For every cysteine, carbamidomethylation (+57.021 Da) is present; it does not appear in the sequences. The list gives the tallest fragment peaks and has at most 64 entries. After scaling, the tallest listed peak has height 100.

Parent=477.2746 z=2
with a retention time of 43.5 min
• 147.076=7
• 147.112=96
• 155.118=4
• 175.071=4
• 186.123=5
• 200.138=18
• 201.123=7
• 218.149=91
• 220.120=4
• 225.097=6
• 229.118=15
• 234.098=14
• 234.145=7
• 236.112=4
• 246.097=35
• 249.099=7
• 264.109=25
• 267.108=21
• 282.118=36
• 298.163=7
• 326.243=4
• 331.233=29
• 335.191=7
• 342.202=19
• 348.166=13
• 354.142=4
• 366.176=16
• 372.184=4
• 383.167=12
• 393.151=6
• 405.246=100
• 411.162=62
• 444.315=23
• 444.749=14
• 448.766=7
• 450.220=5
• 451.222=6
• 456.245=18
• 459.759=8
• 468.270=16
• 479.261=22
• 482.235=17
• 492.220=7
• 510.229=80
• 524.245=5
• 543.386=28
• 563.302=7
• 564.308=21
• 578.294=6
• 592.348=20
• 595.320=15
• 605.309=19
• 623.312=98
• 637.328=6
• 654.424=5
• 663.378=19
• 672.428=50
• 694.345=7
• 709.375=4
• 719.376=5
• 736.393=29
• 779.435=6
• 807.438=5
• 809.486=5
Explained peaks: y1+ at 147.112, y2-H2O+ at 200.138, y2-NH3+ at 201.123, y2+ at 218.149, SH internal at 225.097, EV internal at 229.118, HE-H2O internal at 249.099, b3-H2O+ at 264.109, HE internal at 267.108, b3+ at 282.118, VLL internal at 326.243, y3+ at 331.233, EVL internal at 342.202, HEV-H2O internal at 348.166, SHE internal at 354.142, HEV internal at 366.176, a4+ at 383.167, b4-H2O+ at 393.151, y7++ at 405.246, b4+ at 411.162, y4+ at 444.315, y8++ at 448.766, parent-H2O++ at 468.270, HEVL internal at 479.261, a5+ at 482.235, b5-H2O+ at 492.220, b5+ at 510.229, y5+ at 543.386, a6+ at 595.320, b6-H2O+ at 605.309, b6+ at 623.312, y6+ at 672.428, b7+ at 736.393, a8+ at 779.435, b8+ at 807.438, y7+ at 809.486
Peptide call: GSHEVLLAK
Chance of being right: 99%
Chemical formula: C42H72N12O13; Precursor mass error: +0.5 ppm; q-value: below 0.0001; Neutral mass: 952.535 Da; Order taken from the database: none

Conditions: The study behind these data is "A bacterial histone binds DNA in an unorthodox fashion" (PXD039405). Conditions of this sample: organism: Bdellovibrio bacteriovorus; material: cells; extract: whole cell extract; method: Q Exactive, HCD, 120 min gradient. The protein sample was treated with trypsin for digestion. The technique used to fragment the peptides was HCD.